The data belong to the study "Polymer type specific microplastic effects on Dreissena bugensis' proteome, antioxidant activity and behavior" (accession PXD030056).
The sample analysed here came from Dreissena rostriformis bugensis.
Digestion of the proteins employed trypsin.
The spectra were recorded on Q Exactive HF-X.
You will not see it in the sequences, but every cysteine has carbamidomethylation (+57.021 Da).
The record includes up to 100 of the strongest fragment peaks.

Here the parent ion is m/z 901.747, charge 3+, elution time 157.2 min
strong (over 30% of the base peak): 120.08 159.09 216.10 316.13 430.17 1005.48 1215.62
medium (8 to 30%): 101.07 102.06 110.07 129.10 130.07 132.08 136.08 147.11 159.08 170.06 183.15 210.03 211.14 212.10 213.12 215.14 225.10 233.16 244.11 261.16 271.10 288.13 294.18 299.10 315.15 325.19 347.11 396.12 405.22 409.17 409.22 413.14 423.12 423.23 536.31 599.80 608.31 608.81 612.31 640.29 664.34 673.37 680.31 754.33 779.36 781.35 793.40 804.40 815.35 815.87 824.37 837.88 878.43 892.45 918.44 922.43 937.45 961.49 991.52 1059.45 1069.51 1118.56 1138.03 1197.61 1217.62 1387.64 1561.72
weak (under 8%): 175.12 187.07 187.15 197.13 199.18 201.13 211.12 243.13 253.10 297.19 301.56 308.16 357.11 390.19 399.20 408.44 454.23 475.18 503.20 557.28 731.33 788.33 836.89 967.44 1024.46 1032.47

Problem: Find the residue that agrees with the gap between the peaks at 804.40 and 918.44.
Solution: The observed gap, 114.04, agrees with the residue mass of asparagine (N), 114.04.

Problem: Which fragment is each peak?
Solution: 101.07 = immonium Q; 102.06 = immonium E; 110.07 = immonium H; 120.08 = immonium F; 129.10 = y1-H2O; 147.11 = y1; 159.09 = immonium W; 183.15 = int PL-CO; 211.14 = int PL; 212.10 = int NP; 215.14 = int LE-CO; 243.13 = int LE; 288.13 = a2; 294.18 = y2; 315.15 = int WQ; 316.13 = b2; 325.19 = int NPL; 399.20 = int PLMG; 405.22 = y3-H2O; 413.14 = b3-NH3; 423.23 = y3; 430.17 = b3; 454.23 = int ENPL; 503.20 = int MGWQ; 536.31 = y4; 599.80 = y10-NH3++; 608.31 = y10++; 608.81 = y10++ M+1; 673.37 = y5; 680.31 = int PLSNMH; 754.33 = b6-NH3; 804.40 = y6; 836.89 = y15-NH3++; 918.44 = y7; 1005.48 = y8; 1032.47 = y18++; 1118.56 = y9; 1197.61 = y10-H2O; 1215.62 = y10; 1387.64 = y12; 1561.72 = y14

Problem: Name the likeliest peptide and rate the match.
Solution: WENPLMGWQSSGDPLSNMHLEFK (confidence 0.99)

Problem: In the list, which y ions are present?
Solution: y1, y2, y3, y4, y5, y6, y7, y8, y9, y10, y12, y14 and y18.

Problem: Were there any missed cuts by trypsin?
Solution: Missed sites: 0.

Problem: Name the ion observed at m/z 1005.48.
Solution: That's y8 at m/z 1005.48, in other words the last 8 residues (SNMHLEFK), charge 1+.

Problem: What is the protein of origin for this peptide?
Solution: NADH dehydrogenase [ubiquinone] iron-sulfur protein 4, mitochondrial (DPMN_113720, A0A9D4KIR6, Dreissena polymorpha), residues 101 to 123.